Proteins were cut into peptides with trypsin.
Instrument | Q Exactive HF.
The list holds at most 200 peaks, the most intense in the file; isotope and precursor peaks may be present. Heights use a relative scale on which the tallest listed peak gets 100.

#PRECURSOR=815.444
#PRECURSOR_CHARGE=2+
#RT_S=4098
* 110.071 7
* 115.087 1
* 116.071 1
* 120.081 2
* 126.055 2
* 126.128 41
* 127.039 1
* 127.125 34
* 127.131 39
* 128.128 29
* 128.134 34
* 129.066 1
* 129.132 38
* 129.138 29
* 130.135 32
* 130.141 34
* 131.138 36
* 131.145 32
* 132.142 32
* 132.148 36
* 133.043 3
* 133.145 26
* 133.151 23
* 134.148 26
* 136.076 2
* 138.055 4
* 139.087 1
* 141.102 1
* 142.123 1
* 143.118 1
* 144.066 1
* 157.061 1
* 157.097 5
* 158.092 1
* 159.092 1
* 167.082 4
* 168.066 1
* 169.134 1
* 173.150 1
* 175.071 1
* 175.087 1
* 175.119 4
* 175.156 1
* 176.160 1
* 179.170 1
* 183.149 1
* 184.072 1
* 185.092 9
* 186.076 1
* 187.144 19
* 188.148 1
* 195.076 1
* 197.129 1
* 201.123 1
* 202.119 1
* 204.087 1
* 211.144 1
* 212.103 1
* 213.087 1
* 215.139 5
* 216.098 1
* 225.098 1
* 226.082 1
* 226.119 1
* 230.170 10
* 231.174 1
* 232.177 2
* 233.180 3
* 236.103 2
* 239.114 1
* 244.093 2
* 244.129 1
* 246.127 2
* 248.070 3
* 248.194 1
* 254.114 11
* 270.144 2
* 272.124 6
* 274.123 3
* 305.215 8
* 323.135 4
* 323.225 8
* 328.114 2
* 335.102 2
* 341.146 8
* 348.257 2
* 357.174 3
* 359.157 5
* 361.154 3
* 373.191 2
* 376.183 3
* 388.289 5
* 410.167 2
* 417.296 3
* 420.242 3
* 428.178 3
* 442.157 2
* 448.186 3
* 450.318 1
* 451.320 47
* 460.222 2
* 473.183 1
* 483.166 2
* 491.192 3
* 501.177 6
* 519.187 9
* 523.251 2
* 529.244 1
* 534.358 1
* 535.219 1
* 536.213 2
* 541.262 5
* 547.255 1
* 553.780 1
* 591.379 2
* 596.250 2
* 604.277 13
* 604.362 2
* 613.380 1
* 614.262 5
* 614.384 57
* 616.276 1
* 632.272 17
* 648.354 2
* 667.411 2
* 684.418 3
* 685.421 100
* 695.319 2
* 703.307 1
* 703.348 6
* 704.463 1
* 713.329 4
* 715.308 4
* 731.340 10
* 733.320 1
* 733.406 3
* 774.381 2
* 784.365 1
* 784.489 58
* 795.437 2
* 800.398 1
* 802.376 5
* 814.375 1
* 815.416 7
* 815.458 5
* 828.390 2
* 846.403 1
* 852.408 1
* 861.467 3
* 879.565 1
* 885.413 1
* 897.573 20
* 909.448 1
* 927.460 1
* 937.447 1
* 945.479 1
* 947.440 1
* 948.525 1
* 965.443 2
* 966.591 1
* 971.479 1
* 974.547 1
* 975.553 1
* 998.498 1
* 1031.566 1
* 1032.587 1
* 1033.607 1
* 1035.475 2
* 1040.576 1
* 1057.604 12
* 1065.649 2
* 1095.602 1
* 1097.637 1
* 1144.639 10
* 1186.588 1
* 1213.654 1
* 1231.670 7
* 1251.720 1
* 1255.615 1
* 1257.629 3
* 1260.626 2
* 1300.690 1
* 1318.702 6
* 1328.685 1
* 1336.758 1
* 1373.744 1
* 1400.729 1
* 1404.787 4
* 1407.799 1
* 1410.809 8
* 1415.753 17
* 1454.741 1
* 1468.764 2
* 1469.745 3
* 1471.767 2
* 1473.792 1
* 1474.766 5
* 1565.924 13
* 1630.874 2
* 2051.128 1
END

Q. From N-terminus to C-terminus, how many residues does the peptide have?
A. 12 residues long.

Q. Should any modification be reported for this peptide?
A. Yes, modified as follows: carbamidomethylation on C7 and a TMTpro tag on K12.

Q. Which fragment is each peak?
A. 451.32 y1 +K[TMTpro], 614.38 y2 +Y, 685.42 y3 +A, 784.49 y4 +V, 897.57 y5 +L, 1057.60 y6 +C[Carbamidomethyl], 1144.64 y7 +S, 1231.67 y8 +S, 1318.70 y9 +S, 1415.75 y10 +P, 215.14 b2 +TL, 733.32 b7, 846.40 b8 +L, 945.48 b9 +V, 667.41 y3-H2O, 1040.58 y6-NH3, 1213.65 y8-H2O, 1300.69 y9-H2O, 197.13 b2-H2O, 715.31 b7-H2O, 828.39 b8-H2O, 927.46 b9-H2O, 998.50 b10-H2O, 187.14 a2, 157.06 SS-H2O internal, 157.10 PS-CO internal, 167.08 PS-H2O internal, 175.07 SS internal, 183.15 LP-CO internal, 185.09 PS internal, 211.14 LP internal, 246.13 C[Carbamidomethyl]L-CO internal, 248.07 SC[Carbamidomethyl] internal, 254.11 PSS-H2O internal, 272.12 PSS internal, 274.12 C[Carbamidomethyl]L internal, 335.10 SSC[Carbamidomethyl] internal, 359.16 PSSS internal, 361.15 SC[Carbamidomethyl]L internal, 373.19 C[Carbamidomethyl]LV internal, 448.19 SSC[Carbamidomethyl]L internal, 460.22 SC[Carbamidomethyl]LV internal, 519.19 PSSSC[Carbamidomethyl] internal, 632.27 PSSSC[Carbamidomethyl]L internal, 133.04 immonium C(cam), 136.08 immonium Y, 305.22 whole tag, 126.13 reporter ion, 127.13 reporter ion, 127.13 reporter ion, 128.13 reporter ion, 128.13 reporter ion, 129.13 reporter ion, 129.14 reporter ion, 130.14 reporter ion, 130.14 reporter ion, 131.14 reporter ion, 131.15 reporter ion, 132.14 reporter ion, 132.15 reporter ion, 133.15 reporter ion, 133.15 reporter ion, 134.15 reporter ion, 188.15 a2 13C

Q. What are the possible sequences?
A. TLPSSSC[Carbamidomethyl]LVAYK[TMTpro]
Certainty: secure

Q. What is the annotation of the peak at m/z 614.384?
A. It is y2 at m/z 614.384: the last 2 residues (YK), charge 1+.

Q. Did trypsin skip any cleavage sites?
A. No.